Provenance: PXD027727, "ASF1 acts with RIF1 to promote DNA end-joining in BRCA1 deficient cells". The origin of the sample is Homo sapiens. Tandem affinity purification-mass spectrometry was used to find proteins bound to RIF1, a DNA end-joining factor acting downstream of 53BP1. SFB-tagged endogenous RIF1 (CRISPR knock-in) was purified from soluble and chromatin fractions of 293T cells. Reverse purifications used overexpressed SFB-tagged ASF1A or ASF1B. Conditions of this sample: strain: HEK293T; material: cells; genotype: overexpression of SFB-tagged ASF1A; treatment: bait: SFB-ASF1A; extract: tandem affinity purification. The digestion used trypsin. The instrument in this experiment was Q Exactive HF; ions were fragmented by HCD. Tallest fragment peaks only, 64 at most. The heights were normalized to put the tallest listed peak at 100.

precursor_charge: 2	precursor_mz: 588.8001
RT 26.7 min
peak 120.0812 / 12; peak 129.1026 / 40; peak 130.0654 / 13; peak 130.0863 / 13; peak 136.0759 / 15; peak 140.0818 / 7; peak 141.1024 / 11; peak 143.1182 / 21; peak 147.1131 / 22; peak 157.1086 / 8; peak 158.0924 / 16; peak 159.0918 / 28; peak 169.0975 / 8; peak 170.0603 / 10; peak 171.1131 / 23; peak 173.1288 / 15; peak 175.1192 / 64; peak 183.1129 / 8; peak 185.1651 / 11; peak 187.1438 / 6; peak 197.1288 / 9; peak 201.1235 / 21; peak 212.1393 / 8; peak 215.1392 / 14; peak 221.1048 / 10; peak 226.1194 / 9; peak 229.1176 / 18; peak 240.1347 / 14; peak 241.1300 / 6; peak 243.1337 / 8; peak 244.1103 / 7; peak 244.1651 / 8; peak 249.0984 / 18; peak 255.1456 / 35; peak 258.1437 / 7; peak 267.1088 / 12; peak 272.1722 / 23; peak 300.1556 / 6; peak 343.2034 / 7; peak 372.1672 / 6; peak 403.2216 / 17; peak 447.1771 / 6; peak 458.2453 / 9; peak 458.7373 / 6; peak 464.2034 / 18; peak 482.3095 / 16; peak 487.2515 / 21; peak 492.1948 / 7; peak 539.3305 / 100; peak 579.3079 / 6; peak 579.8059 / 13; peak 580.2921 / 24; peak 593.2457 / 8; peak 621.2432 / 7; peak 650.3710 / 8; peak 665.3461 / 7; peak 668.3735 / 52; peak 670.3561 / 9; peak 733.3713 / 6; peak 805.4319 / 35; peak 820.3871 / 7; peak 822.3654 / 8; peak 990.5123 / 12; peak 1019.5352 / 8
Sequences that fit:
1. WGQHEGPLPR (99%)
Modified residues: none | Chemical formula: C53H77N17O14 | Calculated mass: 1175.5836 Da | Error: +1.7 ppm | Intensity explained: 52% | Cleavages seen: 8 of 9 | Observed mass: 1175.586 Da | Residues the ladder does not order: P7-L8
Ions assigned:
175.1192 → y1
272.1722 → y2
482.3095 → y4
539.3305 → y5
668.3735 → y6
805.4319 → y7
403.2216 → y7²⁺
990.5123 → y9
244.1103 → b2
372.1672 → b3
157.1086 → y1-H2O
158.0924 → y1-NH3
255.1456 → y2-NH3
458.2453 → y8-H2O²⁺
458.7373 → y8-NH3²⁺
487.2515 → y9-NH3²⁺
492.1948 → b4-NH3
621.2432 → b5-NH3
580.2921 → parent-NH3²⁺
249.0984 → internal HE-H2O
267.1088 → internal HE
159.0918 → immonium W